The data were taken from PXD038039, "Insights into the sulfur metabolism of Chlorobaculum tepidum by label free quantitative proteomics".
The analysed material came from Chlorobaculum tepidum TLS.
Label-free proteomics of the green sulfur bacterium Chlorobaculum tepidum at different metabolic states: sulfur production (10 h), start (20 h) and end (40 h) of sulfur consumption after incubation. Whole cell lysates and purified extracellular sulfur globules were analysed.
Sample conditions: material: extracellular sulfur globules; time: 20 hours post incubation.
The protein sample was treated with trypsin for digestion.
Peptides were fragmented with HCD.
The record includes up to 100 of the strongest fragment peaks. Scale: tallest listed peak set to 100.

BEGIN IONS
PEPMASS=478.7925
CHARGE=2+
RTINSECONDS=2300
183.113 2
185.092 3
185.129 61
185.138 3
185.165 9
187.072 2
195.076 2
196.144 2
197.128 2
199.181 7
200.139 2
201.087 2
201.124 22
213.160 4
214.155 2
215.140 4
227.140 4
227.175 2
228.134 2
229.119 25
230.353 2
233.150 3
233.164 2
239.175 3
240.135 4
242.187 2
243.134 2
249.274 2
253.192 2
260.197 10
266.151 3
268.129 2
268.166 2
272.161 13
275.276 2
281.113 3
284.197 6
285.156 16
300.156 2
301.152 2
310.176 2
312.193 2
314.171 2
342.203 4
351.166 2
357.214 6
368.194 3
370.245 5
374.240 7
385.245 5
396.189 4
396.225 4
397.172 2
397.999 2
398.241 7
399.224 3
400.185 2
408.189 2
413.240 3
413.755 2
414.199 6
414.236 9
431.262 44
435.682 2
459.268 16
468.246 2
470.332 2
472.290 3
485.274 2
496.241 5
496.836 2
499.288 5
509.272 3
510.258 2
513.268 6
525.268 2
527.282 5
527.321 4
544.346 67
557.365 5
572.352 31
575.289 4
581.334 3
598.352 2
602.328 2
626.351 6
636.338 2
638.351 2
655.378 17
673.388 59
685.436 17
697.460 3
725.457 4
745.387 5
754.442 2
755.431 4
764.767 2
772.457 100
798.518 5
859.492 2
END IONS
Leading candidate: AIVEIGNLK (99%)
PTMs: none | Chemical formula: C43H77N11O13 | Theoretical neutral mass: 955.5702 Da | Precursor error: +0.2 ppm | Intensity explained: 66% | Bonds covered: 6 of 8 | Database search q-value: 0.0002 | Source protein: NADH:ubiquinone reductase (non-electrogenic) (ndh, Q8KFF8) | Organism: Chlorobaculum tepidum
Peak identities:
185.129 → b2
185.165 → IV-CO internal
200.139 → NL-CO internal
201.124 → VE-CO internal
213.160 → IV internal
215.140 → EI-CO internal
228.134 → NL internal
229.119 → VE internal
242.187 → y2-H2O
243.134 → EI internal
260.197 → y2
284.197 → b3
285.156 → IGN internal
300.156 → EIG internal
342.203 → IVE internal
357.214 → y3-NH3
374.240 → y3
385.245 → a4
398.241 → IGNL internal
399.224 → VEIG internal
413.240 → b4
414.199 → EIGN internal
414.236 → y4-NH3
431.262 → y4
527.321 → y5-NH3
544.346 → y5
655.378 → y6-H2O
673.388 → y6
754.442 → y7-H2O
755.431 → y7-NH3
772.457 → y7